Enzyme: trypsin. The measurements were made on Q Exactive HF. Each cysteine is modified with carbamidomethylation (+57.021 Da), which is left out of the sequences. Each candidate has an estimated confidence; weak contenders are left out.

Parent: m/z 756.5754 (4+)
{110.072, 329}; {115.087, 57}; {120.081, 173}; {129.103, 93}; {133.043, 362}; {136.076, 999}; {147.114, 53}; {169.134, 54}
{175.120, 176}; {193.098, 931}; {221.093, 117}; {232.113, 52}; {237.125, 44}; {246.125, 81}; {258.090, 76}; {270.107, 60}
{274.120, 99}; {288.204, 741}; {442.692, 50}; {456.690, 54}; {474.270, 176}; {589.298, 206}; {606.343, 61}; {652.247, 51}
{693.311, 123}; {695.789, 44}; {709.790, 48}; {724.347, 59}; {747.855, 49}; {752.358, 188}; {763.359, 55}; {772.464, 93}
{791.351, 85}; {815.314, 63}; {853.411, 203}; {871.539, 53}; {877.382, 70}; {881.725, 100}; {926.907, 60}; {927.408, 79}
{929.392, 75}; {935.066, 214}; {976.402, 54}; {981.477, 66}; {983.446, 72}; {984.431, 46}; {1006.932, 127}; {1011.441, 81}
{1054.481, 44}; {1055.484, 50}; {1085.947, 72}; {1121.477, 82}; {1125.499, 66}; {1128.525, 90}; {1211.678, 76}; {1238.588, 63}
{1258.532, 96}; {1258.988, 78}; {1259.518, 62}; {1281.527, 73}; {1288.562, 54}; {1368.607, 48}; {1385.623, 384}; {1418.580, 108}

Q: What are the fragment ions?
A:
m/z 175.12: y1 +R
m/z 288.20: y2 +L
m/z 474.27: y4 +AD
m/z 589.30: y5 +D
m/z 752.36: y6 +Y
m/z 853.41: y7 +T
m/z 981.48: y8 +Q
m/z 1128.53: y9 +F
m/z 1288.56: y10 +C
m/z 1385.62: y11 +P
m/z 693.31: y11^2
m/z 877.38: y14^2 +ACH
m/z 926.91: y15^2 +V
m/z 1006.93: y16^2 +C
m/z 791.35: y19^3 +YPV
m/z 881.73: y21^3 +N(+0.98)R
m/z 935.07: y22^3 +C
m/z 221.09: b2 +GY
m/z 652.25: b5 +CN(+0.98)R
m/z 815.31: b6 +Y
m/z 456.69: b7^2 +P
m/z 1011.44: b8 +V
m/z 1085.95: b17^2
m/z 1368.61: y11-NH3
m/z 193.10: a2
m/z 983.45: a8
m/z 258.09: internal PC
m/z 110.07: H immonium
m/z 120.08: F immonium
m/z 133.04: C(cam) immonium
m/z 136.08: Y immonium
m/z 927.41: y15^2 M+1

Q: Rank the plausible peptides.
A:
  GYCN(+0.98)RYPVCVACHPCFQTYDADLR - probable

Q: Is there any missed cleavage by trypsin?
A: 1 skipped, after R5.

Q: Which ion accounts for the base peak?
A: For m/z 136.076, the assignment is Y immonium: the immonium ion of tyrosine.

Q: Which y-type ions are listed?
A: y1, y2, y4, y5, y6, y7, y8, y9, y10, y11, y14, y15, y16, y19, y21 and y22.